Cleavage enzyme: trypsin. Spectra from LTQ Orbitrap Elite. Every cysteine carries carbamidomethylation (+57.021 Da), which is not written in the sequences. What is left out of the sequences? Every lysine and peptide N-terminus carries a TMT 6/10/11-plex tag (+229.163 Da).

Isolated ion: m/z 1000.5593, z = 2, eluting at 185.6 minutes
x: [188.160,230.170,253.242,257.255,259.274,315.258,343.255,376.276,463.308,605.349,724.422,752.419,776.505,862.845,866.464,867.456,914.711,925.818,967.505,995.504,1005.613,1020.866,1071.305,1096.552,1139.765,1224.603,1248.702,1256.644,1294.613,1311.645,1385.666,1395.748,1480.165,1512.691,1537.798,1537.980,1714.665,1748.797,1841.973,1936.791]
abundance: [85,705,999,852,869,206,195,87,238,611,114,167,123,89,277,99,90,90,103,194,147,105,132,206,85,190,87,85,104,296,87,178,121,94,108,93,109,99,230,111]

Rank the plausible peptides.
LFDFNETQSIISK, 0.99

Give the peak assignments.
m/z 376.276: y1
m/z 463.308: y2
m/z 776.505: y5
m/z 1005.613: y7
m/z 1248.702: y9
m/z 343.255: b1
m/z 605.349: b3
m/z 752.419: b4
m/z 866.464: b5
m/z 995.504: b6
m/z 1096.552: b7
m/z 1224.603: b8
m/z 1311.645: b9
m/z 1537.798: b11
m/z 1294.613: b9-NH3
m/z 315.258: a1
m/z 724.422: a4
m/z 967.505: a6
m/z 230.170: intact tag